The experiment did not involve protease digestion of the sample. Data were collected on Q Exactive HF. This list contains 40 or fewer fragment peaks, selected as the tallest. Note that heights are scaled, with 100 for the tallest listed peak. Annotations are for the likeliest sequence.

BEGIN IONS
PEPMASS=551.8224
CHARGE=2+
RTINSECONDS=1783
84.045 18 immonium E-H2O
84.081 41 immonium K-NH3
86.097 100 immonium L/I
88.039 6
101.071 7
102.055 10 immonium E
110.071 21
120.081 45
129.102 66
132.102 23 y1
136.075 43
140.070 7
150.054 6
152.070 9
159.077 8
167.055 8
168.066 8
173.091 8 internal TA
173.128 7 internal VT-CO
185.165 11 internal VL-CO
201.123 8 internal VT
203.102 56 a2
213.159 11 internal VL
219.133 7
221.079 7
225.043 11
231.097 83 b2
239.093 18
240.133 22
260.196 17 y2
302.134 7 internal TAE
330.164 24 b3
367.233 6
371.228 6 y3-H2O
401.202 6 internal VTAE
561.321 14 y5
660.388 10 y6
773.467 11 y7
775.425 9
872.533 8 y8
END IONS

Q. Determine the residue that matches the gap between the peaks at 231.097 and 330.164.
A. With a residue mass of 99.068, valine (V) matches the gap of 99.067.

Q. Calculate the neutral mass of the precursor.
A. Mass (neutral) 1101.630 Da, computed as (m/z − 1.00728) × 2.

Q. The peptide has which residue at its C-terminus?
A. L/I (leucine or isoleucine).

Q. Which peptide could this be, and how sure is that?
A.
1) TEVLVTAEKL: 99%